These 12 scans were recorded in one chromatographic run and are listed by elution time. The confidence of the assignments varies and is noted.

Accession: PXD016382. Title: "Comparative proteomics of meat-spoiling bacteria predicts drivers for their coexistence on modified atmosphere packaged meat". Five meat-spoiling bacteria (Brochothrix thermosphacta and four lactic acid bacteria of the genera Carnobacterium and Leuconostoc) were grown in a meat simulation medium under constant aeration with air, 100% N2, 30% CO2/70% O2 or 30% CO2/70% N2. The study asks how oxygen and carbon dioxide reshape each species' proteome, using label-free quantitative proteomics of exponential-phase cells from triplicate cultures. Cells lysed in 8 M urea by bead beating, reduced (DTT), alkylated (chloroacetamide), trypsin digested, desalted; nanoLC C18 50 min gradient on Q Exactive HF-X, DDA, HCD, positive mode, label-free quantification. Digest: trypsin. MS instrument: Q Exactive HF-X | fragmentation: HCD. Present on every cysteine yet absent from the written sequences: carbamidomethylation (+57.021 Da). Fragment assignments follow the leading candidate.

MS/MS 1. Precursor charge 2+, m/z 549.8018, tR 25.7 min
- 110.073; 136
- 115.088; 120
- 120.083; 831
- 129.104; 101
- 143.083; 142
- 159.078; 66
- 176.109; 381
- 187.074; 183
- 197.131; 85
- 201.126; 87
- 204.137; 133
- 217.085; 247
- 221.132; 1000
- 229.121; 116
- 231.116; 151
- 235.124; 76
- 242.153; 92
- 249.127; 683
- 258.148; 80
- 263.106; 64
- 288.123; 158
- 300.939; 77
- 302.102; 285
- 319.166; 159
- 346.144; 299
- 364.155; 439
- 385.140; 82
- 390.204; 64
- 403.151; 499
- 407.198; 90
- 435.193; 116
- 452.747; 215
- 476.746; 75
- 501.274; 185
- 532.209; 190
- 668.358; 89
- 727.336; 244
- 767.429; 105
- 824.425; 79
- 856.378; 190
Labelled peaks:
y6: 668.358
y7: 767.429
y8^2: 452.747
y9^2: 501.274
b8: 824.425
b9^2: 476.746
y1-18: 129.104
y2-17: 258.148
imm. H: 110.073
Potential peptides:
* PPHVANAHQK (confidence 90%)
Formula: C48H75N17O13; Backbone bonds with an ion: 6 of 9; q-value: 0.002; Order taken from the database: A5-H8

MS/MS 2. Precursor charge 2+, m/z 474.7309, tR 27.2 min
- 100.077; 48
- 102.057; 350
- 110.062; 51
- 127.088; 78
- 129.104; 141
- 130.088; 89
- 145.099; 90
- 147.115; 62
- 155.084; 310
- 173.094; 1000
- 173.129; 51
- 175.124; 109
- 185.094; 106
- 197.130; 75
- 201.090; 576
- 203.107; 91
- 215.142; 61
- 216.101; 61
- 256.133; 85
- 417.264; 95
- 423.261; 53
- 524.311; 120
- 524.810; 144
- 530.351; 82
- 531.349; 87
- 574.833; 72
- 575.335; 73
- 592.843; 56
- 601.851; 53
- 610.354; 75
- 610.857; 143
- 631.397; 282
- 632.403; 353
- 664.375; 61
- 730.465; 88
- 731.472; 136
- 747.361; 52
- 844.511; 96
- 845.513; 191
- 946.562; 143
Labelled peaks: no assignments
Potential peptides: unknown

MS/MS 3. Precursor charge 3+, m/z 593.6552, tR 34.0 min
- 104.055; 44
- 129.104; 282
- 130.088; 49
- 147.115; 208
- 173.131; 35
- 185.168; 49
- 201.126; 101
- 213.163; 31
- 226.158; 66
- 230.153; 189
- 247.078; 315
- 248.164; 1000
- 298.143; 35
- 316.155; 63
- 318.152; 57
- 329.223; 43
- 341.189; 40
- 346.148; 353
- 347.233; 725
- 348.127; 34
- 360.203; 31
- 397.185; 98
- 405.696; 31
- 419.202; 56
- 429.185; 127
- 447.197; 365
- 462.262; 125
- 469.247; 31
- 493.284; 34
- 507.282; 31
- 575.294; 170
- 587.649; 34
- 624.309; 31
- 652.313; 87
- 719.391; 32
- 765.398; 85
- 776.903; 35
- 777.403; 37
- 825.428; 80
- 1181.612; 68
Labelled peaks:
y3: 360.203
y5: 652.313
y6: 765.398
y10: 1181.612
y13^2: 719.391
y14^2: 776.903
y15^2: 825.428
b2: 226.158
b3: 341.189
b5: 469.247
b10^2: 507.282
p-17^3: 587.649
y14^2 iso1: 777.403
Potential peptides:
* KPN(+0.98)GAKPGYVIYEGQR picked at isotope +1 (confidence 80%)

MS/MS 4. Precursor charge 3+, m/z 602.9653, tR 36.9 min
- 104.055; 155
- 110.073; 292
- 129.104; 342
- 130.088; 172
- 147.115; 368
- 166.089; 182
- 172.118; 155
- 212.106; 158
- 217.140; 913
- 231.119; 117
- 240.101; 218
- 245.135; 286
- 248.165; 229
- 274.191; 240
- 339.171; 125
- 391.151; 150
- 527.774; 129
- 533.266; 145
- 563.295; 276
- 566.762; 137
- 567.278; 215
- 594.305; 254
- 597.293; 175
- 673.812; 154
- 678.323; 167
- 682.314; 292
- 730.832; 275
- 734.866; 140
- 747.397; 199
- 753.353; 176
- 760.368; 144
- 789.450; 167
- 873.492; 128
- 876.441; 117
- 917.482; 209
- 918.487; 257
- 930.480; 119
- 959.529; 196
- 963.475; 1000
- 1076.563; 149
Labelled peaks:
y1: 147.115
y2: 248.165
y8: 917.482
y9^2: 527.774
y10^2: 563.295
y12^2: 678.323
y13^2: 734.866
b2: 240.101
b3: 339.171
b6: 682.314
b7: 753.353
b10^2: 566.762
b12^2: 673.812
b13^2: 730.832
y1-18: 129.104
y1-17: 130.088
a2: 212.106
p-17^3: 597.293
imm. H: 110.073
Potential peptides:
* QE(-18.01)VLDDAHNQVDNVTK (confidence 85%)
Formula: C75H119N23O29; Backbone bonds with an ion: 11 of 15; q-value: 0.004; Source protein: DNA-directed RNA polymerase subunit beta' (rpoC, A0AAW9JXY1); Location: 677-692; Order taken from the database: Q1-E2, N9-Q10, V11-D12

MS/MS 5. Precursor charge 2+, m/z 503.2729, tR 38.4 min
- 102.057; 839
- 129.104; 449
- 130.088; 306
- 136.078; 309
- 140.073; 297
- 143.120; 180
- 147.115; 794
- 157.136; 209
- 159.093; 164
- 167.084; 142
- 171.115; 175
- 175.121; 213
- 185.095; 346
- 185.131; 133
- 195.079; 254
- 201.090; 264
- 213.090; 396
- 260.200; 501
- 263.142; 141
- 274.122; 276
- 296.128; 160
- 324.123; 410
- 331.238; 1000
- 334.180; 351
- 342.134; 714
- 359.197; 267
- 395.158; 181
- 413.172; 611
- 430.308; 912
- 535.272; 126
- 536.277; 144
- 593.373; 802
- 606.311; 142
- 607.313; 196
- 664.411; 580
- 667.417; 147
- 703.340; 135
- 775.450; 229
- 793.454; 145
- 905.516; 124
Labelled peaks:
y1: 147.115
y2: 260.200
y3: 331.238
y4: 430.308
y5: 593.373
y6: 664.411
y7: 793.454
b2: 213.090
b3: 342.134
b4: 413.172
y1-18: 129.104
y1-17: 130.088
y7-18: 775.450
b2-18: 195.079
b3-18: 324.123
b4-18: 395.158
a1: 102.057
a2: 185.095
int VA-28: 143.120
int AL-28: 157.136
int VA: 171.115
int AL: 185.131
int EA: 201.090
int YV: 263.142
int AYV: 334.180
imm. Y: 136.078
Potential peptides:
* ET(-18.01)EAYVALK (confidence 55%)
* E(-18.01)TEAYVALK (confidence 35%)
The peaks do not settle the modification site.
Source protein: UPF0342 protein RAK27_15575 (RAK27_15575, A0AAW9JTA1); Location: 18-26

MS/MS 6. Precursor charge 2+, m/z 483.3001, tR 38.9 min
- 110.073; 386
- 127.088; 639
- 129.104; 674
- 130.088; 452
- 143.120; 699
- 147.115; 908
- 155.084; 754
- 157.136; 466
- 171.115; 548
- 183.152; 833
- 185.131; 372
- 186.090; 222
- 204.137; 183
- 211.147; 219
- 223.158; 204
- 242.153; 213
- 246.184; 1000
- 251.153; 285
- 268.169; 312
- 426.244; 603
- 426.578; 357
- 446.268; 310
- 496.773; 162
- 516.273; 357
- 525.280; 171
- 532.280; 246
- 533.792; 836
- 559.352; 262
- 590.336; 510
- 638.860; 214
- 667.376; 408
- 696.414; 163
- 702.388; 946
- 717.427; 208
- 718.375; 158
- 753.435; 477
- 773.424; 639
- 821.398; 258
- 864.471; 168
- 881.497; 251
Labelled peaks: no assignments
Potential peptides: unassigned

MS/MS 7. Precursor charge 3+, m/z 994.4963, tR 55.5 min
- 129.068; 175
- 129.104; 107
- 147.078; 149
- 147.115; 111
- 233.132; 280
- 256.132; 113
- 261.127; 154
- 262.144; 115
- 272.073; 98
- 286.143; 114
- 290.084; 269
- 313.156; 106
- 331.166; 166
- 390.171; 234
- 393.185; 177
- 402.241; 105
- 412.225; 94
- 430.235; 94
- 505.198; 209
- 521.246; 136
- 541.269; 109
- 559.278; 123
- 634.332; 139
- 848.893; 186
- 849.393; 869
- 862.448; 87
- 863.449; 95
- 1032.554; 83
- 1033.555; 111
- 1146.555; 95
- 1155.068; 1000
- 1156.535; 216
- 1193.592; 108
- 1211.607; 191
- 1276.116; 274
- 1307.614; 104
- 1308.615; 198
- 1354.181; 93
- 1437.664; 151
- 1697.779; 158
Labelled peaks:
y1: 147.115
y20^2: 1155.068
y21^2: 1211.607
y22^2: 1276.116
y24^2: 1354.181
b4: 331.166
b5: 430.235
b6: 559.278
b24^2: 1308.615
y1-18: 129.104
y20-17^2: 1146.555
b3-18: 256.132
b4-18: 313.156
b5-18: 412.225
b6-18: 541.269
a2: 147.078
a5: 402.241
int GVE: 286.143
Potential peptides:
* SSVGVEIPNCNSRPVMLSEVMNSQAFK picked at isotope +1 (confidence 60%)

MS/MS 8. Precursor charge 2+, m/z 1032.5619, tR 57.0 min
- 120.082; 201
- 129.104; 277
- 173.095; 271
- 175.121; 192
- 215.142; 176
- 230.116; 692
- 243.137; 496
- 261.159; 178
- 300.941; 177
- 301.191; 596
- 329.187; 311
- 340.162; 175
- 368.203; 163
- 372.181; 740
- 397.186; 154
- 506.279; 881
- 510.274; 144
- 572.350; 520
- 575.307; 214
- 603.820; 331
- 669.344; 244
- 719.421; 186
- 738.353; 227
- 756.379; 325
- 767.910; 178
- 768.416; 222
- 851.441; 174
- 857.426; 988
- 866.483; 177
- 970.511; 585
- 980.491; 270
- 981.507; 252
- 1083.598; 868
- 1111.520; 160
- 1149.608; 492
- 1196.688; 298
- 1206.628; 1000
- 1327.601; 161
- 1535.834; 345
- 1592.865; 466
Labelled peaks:
y1: 175.121
y4: 506.279
y5: 669.344
y6: 756.379
y7: 857.426
y8: 970.511
y9: 1083.598
y10: 1196.688
y13: 1535.834
y14: 1592.865
b2: 243.137
b3: 372.181
a2: 215.142
int GPNQ: 397.186
imm. F: 120.082
Potential peptides:
* IEEVGPNQILITSYPSFR picked at isotope +1 (confidence 99%)
Formula: C94H147N23O29; Backbone bonds with an ion: 12 of 17; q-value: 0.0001; Source protein: SNF2 helicase associated domain-containing protein (RAK27_05720, A0AAW9JRB4); Location: 711-728; Order taken from the database: I1-E2, P6-Q8, P15-F17

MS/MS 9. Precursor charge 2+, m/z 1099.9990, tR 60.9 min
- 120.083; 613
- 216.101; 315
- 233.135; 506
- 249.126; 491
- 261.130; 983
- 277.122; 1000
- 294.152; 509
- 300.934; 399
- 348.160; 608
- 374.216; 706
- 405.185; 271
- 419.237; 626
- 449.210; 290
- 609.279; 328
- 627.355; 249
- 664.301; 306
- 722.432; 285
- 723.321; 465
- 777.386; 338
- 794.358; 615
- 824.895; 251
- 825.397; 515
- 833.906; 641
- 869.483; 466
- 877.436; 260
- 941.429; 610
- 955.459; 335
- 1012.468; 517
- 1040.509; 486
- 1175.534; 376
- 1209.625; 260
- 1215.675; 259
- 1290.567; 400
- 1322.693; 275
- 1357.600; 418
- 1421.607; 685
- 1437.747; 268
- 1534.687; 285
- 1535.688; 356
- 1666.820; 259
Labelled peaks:
y2: 294.152
y4: 609.279
y5: 723.321
y6: 794.358
y7: 941.429
y8: 1012.468
y9: 1175.534
y10: 1290.567
y11: 1421.607
y12: 1534.687
b2: 277.122
b3: 348.160
b4: 449.210
b6: 664.301
b7: 777.386
y3-18: 405.185
y7-64: 877.436
y11-64: 1357.600
a2: 249.126
int SQ: 216.101
imm. F: 120.083
y12 iso1: 1535.688
Potential peptides:
* FEATSQIMDYAFANWEM(+15.99)K picked at isotope +1 (confidence 99%)
Formula: C99H140N22O31S2; Backbone bonds with an ion: 13 of 17; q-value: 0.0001; Source protein: serine-type D-Ala-D-Ala carboxypeptidase (RAK27_15080, A0AAW9K5Y1); Location: 297-314; Order taken from the database: F1-E2, S5-Q6, W15-E16, M17-K18

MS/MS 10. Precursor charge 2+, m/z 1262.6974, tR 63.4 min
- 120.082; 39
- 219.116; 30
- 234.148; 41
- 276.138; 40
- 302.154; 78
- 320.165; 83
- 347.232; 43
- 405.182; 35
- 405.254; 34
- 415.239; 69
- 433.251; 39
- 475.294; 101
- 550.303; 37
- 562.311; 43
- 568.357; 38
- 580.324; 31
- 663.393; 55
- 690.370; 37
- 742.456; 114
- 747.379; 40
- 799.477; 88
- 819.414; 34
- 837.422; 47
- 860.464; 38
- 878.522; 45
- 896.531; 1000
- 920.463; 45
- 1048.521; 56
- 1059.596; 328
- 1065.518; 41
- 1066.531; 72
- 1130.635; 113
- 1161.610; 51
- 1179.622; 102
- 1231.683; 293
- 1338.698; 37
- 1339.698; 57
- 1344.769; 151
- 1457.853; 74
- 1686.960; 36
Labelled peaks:
y2: 234.148
y3: 347.232
y4: 475.294
y7: 742.456
y8: 799.477
y9: 896.531
y10: 1059.596
y11: 1130.635
y12: 1231.683
y13: 1344.769
y14: 1457.853
y16: 1686.960
b2: 219.116
b3: 320.165
b4: 433.251
b5: 580.324
b7: 837.422
b9: 1066.531
b10: 1179.622
y9-18: 878.522
b3-18: 302.154
b4-18: 415.239
b5-18: 562.311
b6-18: 690.370
b7-18: 819.414
b8-18: 920.463
b9-18: 1048.521
b10-18: 1161.610
a4: 405.254
int FQ: 276.138
int FQE: 405.182
int PGPGIQ: 550.303
imm. F: 120.082
Potential peptides:
* FATIFQETQLITAYPGPGIQLSK picked at isotope +1 (confidence 99%)
Formula: C118H183N27O34; Backbone bonds with an ion: 16 of 22; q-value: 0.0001; Source protein: diphosphomevalonate decarboxylase (mvaD, A0AAW9K9M8); Location: 303-325; Order taken from the database: F1-A2, Q6-E7, T8-Q9, P17-I19, S22-K23

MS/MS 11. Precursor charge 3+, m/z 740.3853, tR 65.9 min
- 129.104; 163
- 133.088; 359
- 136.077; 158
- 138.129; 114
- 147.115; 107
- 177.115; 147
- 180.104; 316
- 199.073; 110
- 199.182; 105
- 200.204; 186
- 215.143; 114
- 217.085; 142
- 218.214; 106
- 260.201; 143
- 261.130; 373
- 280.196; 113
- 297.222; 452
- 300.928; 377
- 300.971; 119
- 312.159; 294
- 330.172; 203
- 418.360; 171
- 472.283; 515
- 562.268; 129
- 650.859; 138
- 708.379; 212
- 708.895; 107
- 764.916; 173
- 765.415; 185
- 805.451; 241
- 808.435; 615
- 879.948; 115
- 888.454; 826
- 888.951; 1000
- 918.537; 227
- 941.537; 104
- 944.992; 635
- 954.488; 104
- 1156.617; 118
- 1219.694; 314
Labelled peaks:
y13^2: 650.859
y14^2: 708.379
y15^2: 764.916
y16^2: 808.435
y17^2: 888.454
y18^2: 944.992
b2: 217.085
b3: 330.172
y17-17^2: 879.948
b2-18: 199.073
b3-18: 312.159
y15^2 iso1: 765.415
y17^2 iso1: 888.951
Potential peptides:
* ESIICSLDEAVAALRGEAGTR picked at isotope +1 (confidence 90%)
Formula: C91H156N28O34S; Backbone bonds with an ion: 7 of 20; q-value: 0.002; Source protein: Carbamate kinase (arcC, A0AAW9K080); Location: 289-309; Order taken from the database: E1-S2, E9-R21

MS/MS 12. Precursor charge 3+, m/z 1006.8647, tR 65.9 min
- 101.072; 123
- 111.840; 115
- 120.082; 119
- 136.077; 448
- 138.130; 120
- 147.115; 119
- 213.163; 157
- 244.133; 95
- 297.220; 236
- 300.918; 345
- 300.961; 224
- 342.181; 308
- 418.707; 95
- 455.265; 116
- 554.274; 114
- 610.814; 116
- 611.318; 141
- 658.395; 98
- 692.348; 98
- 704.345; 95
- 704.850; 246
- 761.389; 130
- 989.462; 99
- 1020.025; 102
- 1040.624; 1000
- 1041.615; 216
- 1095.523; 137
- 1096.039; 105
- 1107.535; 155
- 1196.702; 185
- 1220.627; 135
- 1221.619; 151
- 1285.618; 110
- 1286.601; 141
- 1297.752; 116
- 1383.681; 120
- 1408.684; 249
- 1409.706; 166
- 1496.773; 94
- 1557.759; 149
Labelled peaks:
y1: 147.115
y6: 658.395
y12: 1408.684
y12^2: 704.850
y13^2: 761.389
b9: 1107.535
b9^2: 554.274
b10: 1220.627
b10^2: 610.814
b11: 1383.681
b11^2: 692.348
b12: 1496.773
int NVQ: 342.181
int NVQL: 455.265
imm. Q: 101.072
imm. F: 120.082
imm. Y: 136.077
b10^2 iso1: 611.318
Potential peptides:
* LFGHDVQFYLYLLPYVM(+15.99)EN(+0.98)GNVQLK picked at isotope +1 (confidence 90%)
Formula: C143H209N31O39S; Backbone bonds with an ion: 7 of 24; Source protein: YpmS family protein (RAK27_17815, A0AAW9K750); Location: 108-132; Order taken from the database: L1-Y9, P14-N19, G20-L24